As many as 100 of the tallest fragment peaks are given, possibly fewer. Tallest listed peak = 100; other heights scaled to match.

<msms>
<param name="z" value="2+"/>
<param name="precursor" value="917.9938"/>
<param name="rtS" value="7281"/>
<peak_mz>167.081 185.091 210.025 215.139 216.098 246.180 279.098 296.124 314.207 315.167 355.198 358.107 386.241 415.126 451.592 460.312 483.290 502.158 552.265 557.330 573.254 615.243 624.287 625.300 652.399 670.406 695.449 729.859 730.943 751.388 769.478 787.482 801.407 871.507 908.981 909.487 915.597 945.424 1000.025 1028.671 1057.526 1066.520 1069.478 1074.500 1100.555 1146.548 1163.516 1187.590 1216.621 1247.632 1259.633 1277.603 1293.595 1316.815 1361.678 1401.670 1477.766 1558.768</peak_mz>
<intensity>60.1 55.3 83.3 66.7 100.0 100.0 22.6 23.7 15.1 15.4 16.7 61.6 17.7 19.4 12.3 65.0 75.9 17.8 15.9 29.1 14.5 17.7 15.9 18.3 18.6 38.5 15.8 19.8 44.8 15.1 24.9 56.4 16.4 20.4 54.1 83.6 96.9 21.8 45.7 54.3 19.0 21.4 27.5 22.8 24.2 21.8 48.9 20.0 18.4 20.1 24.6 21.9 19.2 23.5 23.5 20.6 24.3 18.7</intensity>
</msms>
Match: EMDGSSSLIKDIVTLVK, 0.90
Chemical formula: C79H139N19O28S
Calculated monoisotopic mass: 1833.9758 Da
Cleavages seen: 6 of 16
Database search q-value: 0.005
Protein match: Complement component C8 alpha chain (c8a, A0A1S3LZ65)
Position in protein: 439-455
Neutral mass: 1833.973 Da
Residues the ladder does not order: E1-L8, I12-V13, T14-L15, V16-K17
Explained peaks: y2 = 246.180, internal SLI = 314.207, b3-H2O = 358.107, b4-H2O = 415.126, y4 = 460.312, b5-H2O = 502.158, b11-H2O^2 = 573.254, b14-H2O^2 = 729.859, y7-H2O = 769.478, y7 = 787.482, precursor-H2O^2 = 908.981, precursor-NH3^2 = 909.487, y8 = 915.597, y9 = 1028.671, b11 = 1163.516

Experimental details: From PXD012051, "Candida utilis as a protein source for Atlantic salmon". Taxonomy: Salmo salar. Conditions of this sample: material: blood plasma. The protein sample was treated with trypsin for digestion. Which instrument? Q Exactive.